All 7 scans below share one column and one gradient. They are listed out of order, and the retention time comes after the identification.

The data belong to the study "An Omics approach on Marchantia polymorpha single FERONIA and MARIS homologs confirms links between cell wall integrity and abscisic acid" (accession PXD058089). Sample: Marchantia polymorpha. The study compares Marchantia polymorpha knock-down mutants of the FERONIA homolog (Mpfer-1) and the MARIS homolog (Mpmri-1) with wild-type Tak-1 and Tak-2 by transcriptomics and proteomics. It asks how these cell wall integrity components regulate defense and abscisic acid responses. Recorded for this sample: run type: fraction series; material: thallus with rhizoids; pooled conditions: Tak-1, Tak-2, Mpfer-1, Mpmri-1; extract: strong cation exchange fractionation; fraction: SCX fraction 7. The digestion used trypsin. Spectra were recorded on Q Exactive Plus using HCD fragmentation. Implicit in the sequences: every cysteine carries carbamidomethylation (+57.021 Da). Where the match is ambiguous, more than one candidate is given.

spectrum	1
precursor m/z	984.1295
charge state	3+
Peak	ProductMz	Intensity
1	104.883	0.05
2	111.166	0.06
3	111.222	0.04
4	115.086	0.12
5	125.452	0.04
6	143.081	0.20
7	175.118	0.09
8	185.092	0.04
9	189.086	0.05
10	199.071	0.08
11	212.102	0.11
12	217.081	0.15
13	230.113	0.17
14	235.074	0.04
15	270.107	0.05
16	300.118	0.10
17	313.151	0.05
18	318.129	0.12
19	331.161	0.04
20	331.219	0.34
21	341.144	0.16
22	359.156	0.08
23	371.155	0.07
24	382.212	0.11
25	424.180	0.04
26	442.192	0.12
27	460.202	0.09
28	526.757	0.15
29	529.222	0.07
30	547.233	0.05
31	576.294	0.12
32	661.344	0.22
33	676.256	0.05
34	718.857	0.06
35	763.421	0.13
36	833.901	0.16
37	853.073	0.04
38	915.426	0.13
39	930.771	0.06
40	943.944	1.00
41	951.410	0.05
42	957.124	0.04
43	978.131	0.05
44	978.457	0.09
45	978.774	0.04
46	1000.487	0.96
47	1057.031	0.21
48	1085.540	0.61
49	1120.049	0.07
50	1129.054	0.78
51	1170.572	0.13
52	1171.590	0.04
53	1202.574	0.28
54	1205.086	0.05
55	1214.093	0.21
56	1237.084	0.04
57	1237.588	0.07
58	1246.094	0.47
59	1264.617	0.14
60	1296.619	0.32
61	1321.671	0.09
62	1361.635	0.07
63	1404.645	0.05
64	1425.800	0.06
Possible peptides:
#1 AASETSM(+15.99)SGILGYTEDAVVSSDFIGDRR (prob. 0.99)
Marked peaks: y1 (175.12), y2 (331.22), y6 (763.42), y6++ (382.21), y9++ (526.76), y10++ (576.29), y12 (1321.67), y12++ (661.34), y13++ (718.86), y15++ (833.90), y16++ (915.43), y17++ (943.94), y18++ (1000.49), y19++ (1057.03), y20++ (1085.54), y21++ (1129.05), y22++ (1202.57), y23++ (1246.09), y24++ (1296.62), y26++ (1404.65), b2 (143.08), b3 (230.11), b4 (359.16), b5 (460.20), b6 (547.23), b10 (951.41), y21-H2O++ (1120.05), y22-CH4SO++ (1170.57), y23-CH4SO++ (1214.09), y23-H2O++ (1237.08), y24-CH4SO++ (1264.62), b3-H2O (212.10), b4-H2O (341.14), b5-H2O (442.19), b6-H2O (529.22), b7-H2O (676.26), a2 (115.09), a4 (331.16), p-H2O+++ (978.13), p-NH3+++ (978.46), internal TS (189.09), internal SE-H2O (199.07), internal SE (217.08), internal SM(+15.99) (235.07), internal SET-H2O (300.12), internal SET (318.13), y23-H2O++ iso1 (1237.59)
tR = 87.1 min

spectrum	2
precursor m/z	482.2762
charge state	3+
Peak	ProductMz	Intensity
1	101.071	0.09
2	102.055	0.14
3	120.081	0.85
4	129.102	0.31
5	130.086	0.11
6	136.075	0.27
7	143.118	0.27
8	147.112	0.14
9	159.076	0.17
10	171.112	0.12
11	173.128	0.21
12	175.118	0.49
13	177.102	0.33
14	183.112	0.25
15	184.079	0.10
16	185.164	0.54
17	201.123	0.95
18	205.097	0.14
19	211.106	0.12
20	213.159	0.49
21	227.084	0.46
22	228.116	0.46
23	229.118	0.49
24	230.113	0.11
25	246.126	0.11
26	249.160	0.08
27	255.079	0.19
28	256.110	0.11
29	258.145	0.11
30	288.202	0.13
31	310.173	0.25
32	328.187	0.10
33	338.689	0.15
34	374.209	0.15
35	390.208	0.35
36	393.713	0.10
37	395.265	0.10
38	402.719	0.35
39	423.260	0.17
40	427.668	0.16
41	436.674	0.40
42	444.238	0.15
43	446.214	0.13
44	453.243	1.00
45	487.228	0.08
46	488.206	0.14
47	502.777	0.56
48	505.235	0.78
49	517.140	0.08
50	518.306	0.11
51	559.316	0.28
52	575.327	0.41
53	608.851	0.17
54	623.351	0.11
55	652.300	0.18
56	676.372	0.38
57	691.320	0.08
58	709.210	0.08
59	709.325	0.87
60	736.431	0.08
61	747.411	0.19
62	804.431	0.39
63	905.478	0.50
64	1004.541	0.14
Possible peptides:
#1 EVVLVTGATGGTGKR (prob. 0.99)
Marked peaks: y1 (175.12), y5 (518.31), y6 (575.33), y7 (676.37), y7++ (338.69), y8 (747.41), y8++ (374.21), y9 (804.43), y9++ (402.72), y10 (905.48), y10++ (453.24), y11 (1004.54), y11++ (502.78), y12++ (559.32), y13++ (608.85), b2 (229.12), b3 (328.19), y9-H2O++ (393.71), y10-H2O++ (444.24), b2-H2O (211.11), b3-H2O (310.17), b4-H2O (423.26), a1 (102.06), a2 (201.12), internal TG (159.08), internal VL-CO (185.16), internal VL (213.16), internal TGA (230.11), internal VTG (258.15)
tR = 39.8 min

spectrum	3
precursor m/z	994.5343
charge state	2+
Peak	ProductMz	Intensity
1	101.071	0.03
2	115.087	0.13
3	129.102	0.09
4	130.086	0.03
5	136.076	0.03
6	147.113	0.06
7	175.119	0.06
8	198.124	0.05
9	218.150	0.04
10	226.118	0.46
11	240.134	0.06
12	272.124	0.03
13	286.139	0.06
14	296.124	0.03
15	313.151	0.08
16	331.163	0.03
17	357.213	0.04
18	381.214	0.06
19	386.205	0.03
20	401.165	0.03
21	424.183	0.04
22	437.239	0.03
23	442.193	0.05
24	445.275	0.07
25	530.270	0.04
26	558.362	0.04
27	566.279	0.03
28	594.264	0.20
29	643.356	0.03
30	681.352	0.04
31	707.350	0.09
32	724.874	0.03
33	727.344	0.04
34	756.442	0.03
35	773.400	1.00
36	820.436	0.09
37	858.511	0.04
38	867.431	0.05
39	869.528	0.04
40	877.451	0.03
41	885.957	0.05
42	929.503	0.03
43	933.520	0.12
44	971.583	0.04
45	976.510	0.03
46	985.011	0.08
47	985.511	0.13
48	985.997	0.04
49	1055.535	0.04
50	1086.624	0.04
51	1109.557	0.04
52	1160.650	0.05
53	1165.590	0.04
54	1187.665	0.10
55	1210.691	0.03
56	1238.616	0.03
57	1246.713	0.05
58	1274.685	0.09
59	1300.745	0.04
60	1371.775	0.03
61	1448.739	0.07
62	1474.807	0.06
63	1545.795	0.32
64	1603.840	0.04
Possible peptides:
#1 IDGVESLNNILLIGM(+15.99)TNR (prob. 0.90)
Marked peaks: y1 (175.12), y5 (594.26), y6 (707.35), y7 (820.44), y8 (933.52), y10 (1160.65), y11 (1274.69), y13 (1474.81), y14 (1603.84), b3 (286.14), b10 (1055.54), y5-CH4SO (530.27), y6-CH4SO (643.36), y11-CH4SO (1210.69), p-H2O++ (985.51), internal DGV (272.12), internal DGVE (401.17)
Probable second peptide in the scan: ESPQPPLEELWSNVYAK, 2+, precursor 994.00. Ions: y1 (147.11), y2 (218.15), y3 (381.21), b4 (442.19), y6 (681.35), y7 (867.43), y9 (1109.56), y12 (1448.74), y13 (1545.80)
tR = 91.5 min

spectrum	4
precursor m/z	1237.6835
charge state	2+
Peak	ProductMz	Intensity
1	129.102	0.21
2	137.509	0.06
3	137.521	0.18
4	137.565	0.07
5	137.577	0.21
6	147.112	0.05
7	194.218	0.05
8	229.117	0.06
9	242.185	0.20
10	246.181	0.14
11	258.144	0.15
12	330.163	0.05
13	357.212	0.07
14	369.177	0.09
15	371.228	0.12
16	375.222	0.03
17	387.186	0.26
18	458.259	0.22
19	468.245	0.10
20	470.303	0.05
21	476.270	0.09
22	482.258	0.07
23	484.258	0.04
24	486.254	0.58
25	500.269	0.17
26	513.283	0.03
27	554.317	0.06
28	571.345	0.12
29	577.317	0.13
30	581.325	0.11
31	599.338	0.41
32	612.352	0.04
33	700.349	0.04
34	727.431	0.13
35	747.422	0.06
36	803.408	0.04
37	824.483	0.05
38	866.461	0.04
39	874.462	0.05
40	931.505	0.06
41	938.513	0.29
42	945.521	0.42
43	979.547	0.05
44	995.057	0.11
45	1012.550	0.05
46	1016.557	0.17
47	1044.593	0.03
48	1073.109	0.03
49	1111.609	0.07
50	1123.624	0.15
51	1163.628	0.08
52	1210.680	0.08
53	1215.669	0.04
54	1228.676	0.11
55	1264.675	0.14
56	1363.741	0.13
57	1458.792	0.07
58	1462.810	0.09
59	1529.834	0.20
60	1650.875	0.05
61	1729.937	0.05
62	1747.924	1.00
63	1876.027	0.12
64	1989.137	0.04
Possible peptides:
#1 VETGVIKPGMVVTFAPTGLTTEVK (prob. 0.99)
Marked peaks: y1 (147.11), y2 (246.18), y3 (375.22), y4 (476.27), y5 (577.32), y7 (747.42), y9 (945.52), y10 (1016.56), y11 (1163.63), y12 (1264.68), y13 (1363.74), y14 (1462.81), y16 (1650.88), y17 (1747.92), y17++ (874.46), y18 (1876.03), y18++ (938.51), y19++ (995.06), y20++ (1044.59), y21++ (1073.11), y22++ (1123.62), b2 (229.12), b3 (330.16), b4 (387.19), b5 (486.25), b6 (599.34), b7 (727.43), b8 (824.48), b10 (1012.55), b11 (1111.61), b12 (1210.68), b14 (1458.79), b15 (1529.83), y1-H2O (129.10), y3-H2O (357.21), y4-H2O (458.26), b4-H2O (369.18), b5-H2O (468.25), b6-H2O (581.33), a6 (571.35), p-H2O++ (1228.68), internal IK (242.19), internal TGV (258.14), internal TGVI (371.23), internal PGMVV (484.26)
tR = 85.2 min

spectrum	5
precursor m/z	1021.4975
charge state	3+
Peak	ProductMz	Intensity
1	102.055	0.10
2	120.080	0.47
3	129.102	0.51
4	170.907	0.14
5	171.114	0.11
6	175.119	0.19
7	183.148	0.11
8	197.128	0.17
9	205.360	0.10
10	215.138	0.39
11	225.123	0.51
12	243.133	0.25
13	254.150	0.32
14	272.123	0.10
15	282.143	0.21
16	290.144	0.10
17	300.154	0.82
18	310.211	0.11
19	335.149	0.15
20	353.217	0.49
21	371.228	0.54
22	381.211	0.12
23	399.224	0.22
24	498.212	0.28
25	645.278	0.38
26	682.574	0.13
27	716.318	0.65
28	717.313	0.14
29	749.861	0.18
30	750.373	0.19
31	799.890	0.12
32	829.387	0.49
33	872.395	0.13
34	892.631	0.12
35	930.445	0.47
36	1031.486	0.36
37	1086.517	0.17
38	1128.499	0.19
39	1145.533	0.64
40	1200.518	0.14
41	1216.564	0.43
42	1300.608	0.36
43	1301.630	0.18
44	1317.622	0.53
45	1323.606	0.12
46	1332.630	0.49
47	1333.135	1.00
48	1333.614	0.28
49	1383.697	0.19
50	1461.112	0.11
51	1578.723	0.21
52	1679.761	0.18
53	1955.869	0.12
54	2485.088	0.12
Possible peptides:
#1 ELGVPIVM(+15.99)HDYLTGGFTANTTLAFYCR (prob. 0.99)
Marked peaks: y1 (175.12), y2 (335.15), y3 (498.21), y4 (645.28), y5 (716.32), y6 (829.39), y7 (930.45), y8 (1031.49), y9 (1145.53), y10 (1216.56), y11 (1317.62), y14 (1578.72), y15 (1679.76), y23++ (1332.63), b2 (243.13), b3 (300.15), b4 (399.22), b12 (1383.70), b15++ (799.89), y9-NH3 (1128.50), y11-NH3 (1300.61), y23-H2O++ (1323.61), b2-H2O (225.12), b3-H2O (282.14), b4-H2O (381.21), a1 (102.06), a2 (215.14), a4 (371.23), internal VP (197.13), internal GVP (254.15), internal VPI (310.21), Imm-F (120.08), y23++ iso1 (1333.14)
tR = 101.2 min

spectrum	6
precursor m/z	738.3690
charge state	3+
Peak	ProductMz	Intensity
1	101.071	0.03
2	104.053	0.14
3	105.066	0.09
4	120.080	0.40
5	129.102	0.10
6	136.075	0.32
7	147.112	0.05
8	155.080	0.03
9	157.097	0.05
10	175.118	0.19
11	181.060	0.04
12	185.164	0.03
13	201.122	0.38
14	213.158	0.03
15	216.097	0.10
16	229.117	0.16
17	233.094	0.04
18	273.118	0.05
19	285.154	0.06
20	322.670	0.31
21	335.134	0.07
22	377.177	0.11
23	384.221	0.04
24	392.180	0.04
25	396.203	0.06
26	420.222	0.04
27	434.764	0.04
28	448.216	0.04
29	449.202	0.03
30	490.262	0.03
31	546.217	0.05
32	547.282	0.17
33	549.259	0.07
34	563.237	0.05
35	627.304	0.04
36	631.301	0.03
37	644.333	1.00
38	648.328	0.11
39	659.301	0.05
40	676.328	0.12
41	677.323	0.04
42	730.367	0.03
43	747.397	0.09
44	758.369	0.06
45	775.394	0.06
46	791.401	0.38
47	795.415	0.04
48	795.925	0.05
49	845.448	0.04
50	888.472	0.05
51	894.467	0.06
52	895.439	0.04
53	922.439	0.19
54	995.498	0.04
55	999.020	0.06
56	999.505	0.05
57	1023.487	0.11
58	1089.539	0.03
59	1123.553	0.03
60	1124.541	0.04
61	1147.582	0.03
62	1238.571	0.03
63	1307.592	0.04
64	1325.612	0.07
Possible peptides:
#1 DLYGNIVLSGGTTMFPGISDR (prob. 0.99)
Marked peaks: y1 (175.12), y3 (377.18), y4 (490.26), y5 (547.28), y6 (644.33), y6++ (322.67), y7 (791.40), y7++ (396.20), y8 (922.44), y9 (1023.49), y10 (1124.54), y12 (1238.57), y13 (1325.61), b2 (229.12), b3 (392.18), b4 (449.20), b5 (563.24), b6 (676.33), b7 (775.39), b8 (888.47), y2-NH3 (273.12), y6-NH3 (627.30), y13-H2O (1307.59), b5-NH3 (546.22), b6-NH3 (659.30), b7-NH3 (758.37), a2 (201.12), a6 (648.33), a7 (747.40), internal PG (155.08), internal IV-CO (185.16), internal IV (213.16), internal GGT (216.10), internal TM (233.09), internal GNI (285.15), internal YGN (335.13), internal GNIV (384.22), internal LYGN (448.22), Imm-M (104.05), Imm-F (120.08), Imm-Y (136.08)
tR = 94.5 min

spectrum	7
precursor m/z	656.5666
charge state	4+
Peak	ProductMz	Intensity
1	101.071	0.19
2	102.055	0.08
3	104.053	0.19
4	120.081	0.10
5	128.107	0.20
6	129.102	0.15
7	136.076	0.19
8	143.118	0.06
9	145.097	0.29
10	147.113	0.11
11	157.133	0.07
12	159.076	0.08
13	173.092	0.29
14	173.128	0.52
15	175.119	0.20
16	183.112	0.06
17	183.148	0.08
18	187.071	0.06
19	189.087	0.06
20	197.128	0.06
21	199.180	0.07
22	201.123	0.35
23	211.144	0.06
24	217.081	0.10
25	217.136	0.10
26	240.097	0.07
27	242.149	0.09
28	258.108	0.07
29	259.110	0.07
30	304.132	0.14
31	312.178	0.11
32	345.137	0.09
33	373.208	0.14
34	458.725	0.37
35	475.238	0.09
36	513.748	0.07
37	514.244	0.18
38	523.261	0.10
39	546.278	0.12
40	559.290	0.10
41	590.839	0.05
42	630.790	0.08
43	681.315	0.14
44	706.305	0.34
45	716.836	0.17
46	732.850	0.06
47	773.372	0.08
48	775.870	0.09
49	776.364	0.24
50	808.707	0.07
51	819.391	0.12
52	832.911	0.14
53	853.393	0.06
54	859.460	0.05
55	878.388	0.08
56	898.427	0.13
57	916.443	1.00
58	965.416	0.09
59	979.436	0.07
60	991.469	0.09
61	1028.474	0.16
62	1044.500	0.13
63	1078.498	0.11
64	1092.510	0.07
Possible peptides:
#1 VTGEGDDKYLIATSEQPLCAYHR (prob. 0.99)
Marked peaks: y1 (175.12), y2 (312.18), y3 (475.24), y4 (546.28), y5 (706.31), y6 (819.39), y7 (916.44), y7++ (458.73), y8 (1044.50), y10++ (630.79), y11++ (681.32), y12++ (716.84), y13++ (773.37), b2 (201.12), b9 (965.42), b10 (1078.50), y8-NH3++ (514.24), b2-H2O (183.11), a2 (173.13), internal AT-CO (145.10), internal TG (159.08), internal AT (173.09), internal PL-CO (183.15), internal GE (187.07), internal TS (189.09), internal PL (211.14), internal SE (217.08), internal EQ-H2O (240.10), internal EQ (258.11), internal SEQ (345.14), internal IATS (373.21), Imm-Q (101.07), Imm-E (102.06), Imm-Y (136.08)
tR = 72.3 min